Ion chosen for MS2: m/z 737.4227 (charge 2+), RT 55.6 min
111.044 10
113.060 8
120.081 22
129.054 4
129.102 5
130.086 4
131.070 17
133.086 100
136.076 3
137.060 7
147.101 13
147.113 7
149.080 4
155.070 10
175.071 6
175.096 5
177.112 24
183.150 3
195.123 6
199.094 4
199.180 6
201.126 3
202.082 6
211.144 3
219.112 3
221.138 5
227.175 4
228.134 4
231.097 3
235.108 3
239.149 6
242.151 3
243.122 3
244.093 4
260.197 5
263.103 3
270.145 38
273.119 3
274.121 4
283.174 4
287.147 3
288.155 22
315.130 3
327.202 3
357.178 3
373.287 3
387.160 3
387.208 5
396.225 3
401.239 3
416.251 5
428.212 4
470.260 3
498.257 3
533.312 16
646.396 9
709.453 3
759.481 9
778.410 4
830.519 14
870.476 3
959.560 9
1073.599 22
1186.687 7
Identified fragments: 147.113: y1; 260.197: y2; 533.312: y4; 646.396: y5; 759.481: y6; 830.519: y7; 959.560: y8; 1073.599: y9; 1186.687: y10; 175.071: b2; 288.155: b3; 401.239: b4; 129.102: y1-H2O; 130.086: y1-NH3; 270.145: b3-H2O; 498.257: b5-NH3; 315.130: internal NEA; 357.178: internal LNE; 387.208: internal LIC(+57.02); 428.212: internal LNEA; 470.260: internal LLNE
ID: SSLLNEALIC(+57.02)LLK
Probability correct: 99%
PTMs: carbamidomethylation on C10
Molecular formula: C65H116N16O20S
Calculated monoisotopic mass: 1472.8273 Da
Share of listed intensity explained: 37%
Bonds covered: 10 of 12
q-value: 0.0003
Neutral mass: 1472.831 Da
Order not fixed by the main ion series: C10-L11

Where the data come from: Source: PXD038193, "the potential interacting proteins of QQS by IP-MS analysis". This sample is of Arabidopsis thaliana origin. Conditions of this sample: material: anthers; time: flower stage 12-15; genotype: wild type; extract: anti-FLAG immunoprecipitation. Proteolysis: trypsin. Fragmentation by HCD; spectra measured on LTQ.